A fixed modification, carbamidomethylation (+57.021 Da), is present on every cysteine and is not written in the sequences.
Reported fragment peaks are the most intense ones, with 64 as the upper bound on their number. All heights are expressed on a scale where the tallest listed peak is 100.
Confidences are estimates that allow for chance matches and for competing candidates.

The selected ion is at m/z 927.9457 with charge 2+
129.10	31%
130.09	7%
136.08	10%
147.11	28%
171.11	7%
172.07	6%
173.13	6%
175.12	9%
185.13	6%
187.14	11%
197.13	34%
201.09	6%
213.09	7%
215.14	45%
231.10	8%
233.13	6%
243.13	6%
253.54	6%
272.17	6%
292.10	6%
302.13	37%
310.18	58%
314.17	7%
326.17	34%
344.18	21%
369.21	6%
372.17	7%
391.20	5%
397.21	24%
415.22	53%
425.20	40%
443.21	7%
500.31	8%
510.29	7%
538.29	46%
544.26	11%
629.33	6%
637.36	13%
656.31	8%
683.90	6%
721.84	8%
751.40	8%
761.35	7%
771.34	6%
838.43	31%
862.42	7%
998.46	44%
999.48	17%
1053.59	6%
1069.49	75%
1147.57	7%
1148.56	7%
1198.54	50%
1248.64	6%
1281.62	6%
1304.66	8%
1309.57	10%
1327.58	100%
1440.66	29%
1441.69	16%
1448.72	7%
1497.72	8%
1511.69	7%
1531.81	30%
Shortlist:
1) LTEALEEACSNVLDYK (confidence 99%)
Mods: only the fixed ones | Formula: C79H127N19O30S | Calculated mass: 1853.8717 Da | Precursor error: +2.8 ppm | Intensity explained: 78% | Cleavages seen: 14 of 15 | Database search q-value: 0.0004 | Protein's organism: Nematostella vectensis | Neutral mass: 1853.877 Da | Order not fixed by the main ion series: L1-T2
Fragment matches:
ion	m/z
y1-H2O	129.10
y1-NH3	130.09
Y immonium	136.08
y1	147.11
int. AL	185.13
a2	187.14
b2-H2O	197.13
int. EA	201.09
int. TE-H2O	213.09
b2	215.14
int. TE	231.10
int. LE	243.13
int. TEA	302.13
y2	310.18
int. EAL	314.17
b3-H2O	326.17
b3	344.18
int. LEE	372.17
b4-H2O	397.21
b4	415.22
y3	425.20
int. EALE	443.21
b5-H2O	510.29
y4	538.29
y5	637.36
y6	751.40
y7	838.43
y8	998.46
y9	1069.49
y10	1198.54
y11-H2O	1309.57
y11	1327.58
y12	1440.66
y13	1511.69

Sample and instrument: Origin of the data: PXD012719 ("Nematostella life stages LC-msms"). organism=Nematostella vectensis. The protease used was trypsin. The experiment used Q Exactive as its mass spectrometer. Note that fragments of known charge are reported as if singly charged.